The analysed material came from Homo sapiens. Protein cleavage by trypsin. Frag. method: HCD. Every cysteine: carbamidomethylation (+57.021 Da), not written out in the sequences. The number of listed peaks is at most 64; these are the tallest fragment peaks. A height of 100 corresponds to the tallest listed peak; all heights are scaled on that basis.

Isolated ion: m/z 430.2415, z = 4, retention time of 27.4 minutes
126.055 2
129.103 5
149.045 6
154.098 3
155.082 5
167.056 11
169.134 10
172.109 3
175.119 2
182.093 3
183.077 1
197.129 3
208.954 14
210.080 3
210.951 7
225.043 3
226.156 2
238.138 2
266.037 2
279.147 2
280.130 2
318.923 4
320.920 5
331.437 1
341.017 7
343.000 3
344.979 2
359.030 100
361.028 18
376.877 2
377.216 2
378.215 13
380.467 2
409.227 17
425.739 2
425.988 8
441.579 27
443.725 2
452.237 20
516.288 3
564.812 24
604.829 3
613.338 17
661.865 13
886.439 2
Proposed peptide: QAPVPPPKPASRN(deam)TTR, 90%
Monoisotopic mass: 1716.9271 Da | Error: +5.7 ppm | Share of listed intensity explained: 48% | Cleavages seen: 8 of 15 | Source protein: Phosphatase and actin regulator 2 (PHACTR2, O75167)
Labelled peaks:
mz,ion
441.579,y12³⁺
564.812,y10²⁺
452.237,y8²⁺
613.338,y11²⁺
409.227,y11³⁺
661.865,y12²⁺
378.215,b4-H2O
169.134,PV-CO internal
425.988,precursor-NH3⁴⁺
182.093,b2-H2O
516.288,y9²⁺
172.109,a2
197.129,PV internal
604.829,y11-NH3²⁺
377.216,y3
380.467,y14⁴⁺
376.877,y10³⁺
226.156,PK internal
280.130,b3-NH3
425.739,precursor-H2O⁴⁺
175.119,y1
443.725,y8-NH3²⁺
279.147,b3-H2O
886.439,y8-NH3
183.077,b2-NH3